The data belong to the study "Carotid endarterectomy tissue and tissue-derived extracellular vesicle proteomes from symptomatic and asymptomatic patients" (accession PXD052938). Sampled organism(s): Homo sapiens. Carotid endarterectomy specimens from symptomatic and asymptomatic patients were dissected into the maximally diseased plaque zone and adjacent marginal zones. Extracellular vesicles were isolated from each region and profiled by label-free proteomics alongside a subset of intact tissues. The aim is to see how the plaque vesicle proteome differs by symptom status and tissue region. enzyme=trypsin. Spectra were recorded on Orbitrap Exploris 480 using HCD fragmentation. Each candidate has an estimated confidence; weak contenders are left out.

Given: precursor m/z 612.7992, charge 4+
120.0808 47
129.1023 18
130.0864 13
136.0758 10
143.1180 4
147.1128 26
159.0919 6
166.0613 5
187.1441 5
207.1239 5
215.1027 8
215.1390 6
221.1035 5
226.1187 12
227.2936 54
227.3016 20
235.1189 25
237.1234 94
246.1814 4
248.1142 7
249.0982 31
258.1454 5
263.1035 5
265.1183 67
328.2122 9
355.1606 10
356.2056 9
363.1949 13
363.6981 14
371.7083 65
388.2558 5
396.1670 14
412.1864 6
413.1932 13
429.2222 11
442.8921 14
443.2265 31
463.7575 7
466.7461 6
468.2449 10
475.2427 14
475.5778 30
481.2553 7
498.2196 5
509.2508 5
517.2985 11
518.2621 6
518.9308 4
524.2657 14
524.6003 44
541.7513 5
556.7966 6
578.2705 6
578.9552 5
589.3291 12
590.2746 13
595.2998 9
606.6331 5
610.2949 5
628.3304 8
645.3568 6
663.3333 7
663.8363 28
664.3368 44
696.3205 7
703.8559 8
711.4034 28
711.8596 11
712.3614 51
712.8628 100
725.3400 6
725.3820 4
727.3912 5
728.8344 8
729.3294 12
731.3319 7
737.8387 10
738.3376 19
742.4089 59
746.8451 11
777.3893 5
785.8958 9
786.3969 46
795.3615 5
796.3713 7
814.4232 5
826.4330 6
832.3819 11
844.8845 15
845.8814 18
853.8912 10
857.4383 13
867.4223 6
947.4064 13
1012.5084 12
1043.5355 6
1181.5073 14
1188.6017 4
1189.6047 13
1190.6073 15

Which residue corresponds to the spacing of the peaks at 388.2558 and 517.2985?
A residue mass of 129.0426, that of glutamate (E), matches the observed gap of 129.0427.

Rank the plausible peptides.
QHFISFDTDRSGTVDPQELQK 0.99

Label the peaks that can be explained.
mz,ion
147.1128,y1
388.2558,y3
517.2985,y4
645.3568,y5
742.4089,y6
371.7083,y6++
857.4383,y7
429.2222,y7++
413.1932,b3
696.3205,b12++
746.8451,b13++
796.3713,b14++
853.8912,b15++
725.3400,b19+++
129.1023,y1-H2O
130.0864,y1-NH3
258.1454,y2-NH3
628.3304,y5-NH3
725.3820,y6-NH3
363.1949,y6-NH3++
248.1142,b2-H2O
249.0982,b2-NH3
396.1670,b3-NH3
509.2508,b4-NH3
595.2998,b5-H2O
737.8387,b13-H2O++
738.3376,b13-NH3++
844.8845,b15-H2O++
355.1606,PQE internal
468.2449,PQEL internal
120.0808,imm(F)

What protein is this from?
Sorcin (SRI, P30626), residues 107 to 127.